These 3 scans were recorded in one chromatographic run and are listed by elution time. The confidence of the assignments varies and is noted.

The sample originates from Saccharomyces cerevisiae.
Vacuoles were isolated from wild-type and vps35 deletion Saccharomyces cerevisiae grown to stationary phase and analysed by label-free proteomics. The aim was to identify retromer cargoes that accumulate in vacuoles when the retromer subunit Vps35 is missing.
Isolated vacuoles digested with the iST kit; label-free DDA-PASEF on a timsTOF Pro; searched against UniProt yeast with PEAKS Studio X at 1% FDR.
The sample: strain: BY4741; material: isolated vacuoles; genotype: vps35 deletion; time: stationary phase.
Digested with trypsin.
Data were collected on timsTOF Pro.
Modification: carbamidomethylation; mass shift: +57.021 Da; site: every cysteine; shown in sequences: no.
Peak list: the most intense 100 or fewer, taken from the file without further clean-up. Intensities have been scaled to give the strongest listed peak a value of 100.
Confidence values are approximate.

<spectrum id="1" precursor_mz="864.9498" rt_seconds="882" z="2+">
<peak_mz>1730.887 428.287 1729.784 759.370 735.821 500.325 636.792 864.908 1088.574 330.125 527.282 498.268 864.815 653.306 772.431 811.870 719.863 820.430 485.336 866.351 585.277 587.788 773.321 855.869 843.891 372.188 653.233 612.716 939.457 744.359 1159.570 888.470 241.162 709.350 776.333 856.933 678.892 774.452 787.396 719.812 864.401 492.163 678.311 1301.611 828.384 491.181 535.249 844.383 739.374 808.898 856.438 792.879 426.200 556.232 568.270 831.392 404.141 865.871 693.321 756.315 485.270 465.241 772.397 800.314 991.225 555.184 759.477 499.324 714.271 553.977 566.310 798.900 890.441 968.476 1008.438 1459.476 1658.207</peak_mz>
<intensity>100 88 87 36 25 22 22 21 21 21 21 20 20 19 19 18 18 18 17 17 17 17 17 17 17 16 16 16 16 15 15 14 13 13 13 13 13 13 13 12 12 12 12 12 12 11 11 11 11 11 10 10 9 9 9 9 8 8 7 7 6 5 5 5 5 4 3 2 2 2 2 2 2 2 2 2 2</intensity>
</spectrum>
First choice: no reliable match
Neutral mass: 1727.885 Da

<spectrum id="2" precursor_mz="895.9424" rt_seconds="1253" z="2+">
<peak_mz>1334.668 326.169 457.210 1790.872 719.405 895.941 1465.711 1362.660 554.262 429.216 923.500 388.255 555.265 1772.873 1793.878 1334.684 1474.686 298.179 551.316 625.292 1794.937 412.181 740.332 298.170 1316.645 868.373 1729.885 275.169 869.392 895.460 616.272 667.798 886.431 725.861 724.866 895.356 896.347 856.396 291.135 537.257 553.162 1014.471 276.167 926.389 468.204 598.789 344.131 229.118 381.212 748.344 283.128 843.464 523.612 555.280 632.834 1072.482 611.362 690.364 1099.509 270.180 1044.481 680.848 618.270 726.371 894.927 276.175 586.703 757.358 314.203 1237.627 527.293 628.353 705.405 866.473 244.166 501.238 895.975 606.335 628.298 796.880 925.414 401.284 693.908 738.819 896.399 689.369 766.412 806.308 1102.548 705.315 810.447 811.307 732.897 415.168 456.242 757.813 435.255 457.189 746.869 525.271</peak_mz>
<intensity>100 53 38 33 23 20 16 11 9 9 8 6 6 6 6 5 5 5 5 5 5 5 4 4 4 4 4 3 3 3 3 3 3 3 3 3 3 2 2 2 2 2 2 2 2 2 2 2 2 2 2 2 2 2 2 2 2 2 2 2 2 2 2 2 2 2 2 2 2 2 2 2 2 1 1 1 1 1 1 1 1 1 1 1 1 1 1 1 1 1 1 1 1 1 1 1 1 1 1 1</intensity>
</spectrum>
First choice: not identified
Neutral mass: 1789.870 Da

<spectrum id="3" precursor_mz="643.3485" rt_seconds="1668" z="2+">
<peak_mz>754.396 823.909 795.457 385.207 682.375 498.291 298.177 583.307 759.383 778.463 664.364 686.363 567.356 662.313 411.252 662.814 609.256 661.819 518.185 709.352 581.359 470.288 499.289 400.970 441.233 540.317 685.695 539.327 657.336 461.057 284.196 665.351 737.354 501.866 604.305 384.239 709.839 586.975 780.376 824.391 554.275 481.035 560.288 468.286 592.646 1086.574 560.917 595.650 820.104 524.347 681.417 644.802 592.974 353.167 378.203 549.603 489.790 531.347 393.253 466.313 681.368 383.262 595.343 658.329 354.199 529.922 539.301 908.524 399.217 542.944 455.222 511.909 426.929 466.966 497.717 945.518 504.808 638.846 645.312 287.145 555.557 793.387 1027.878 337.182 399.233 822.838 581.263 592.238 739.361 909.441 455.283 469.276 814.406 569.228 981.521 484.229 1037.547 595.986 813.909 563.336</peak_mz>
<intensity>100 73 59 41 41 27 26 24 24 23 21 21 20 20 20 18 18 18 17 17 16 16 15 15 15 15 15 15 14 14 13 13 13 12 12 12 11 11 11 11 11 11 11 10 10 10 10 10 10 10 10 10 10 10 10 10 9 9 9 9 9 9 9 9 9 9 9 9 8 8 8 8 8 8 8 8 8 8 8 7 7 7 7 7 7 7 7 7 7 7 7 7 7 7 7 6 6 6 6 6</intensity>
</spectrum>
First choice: no reliable match
Neutral mass: 1284.682 Da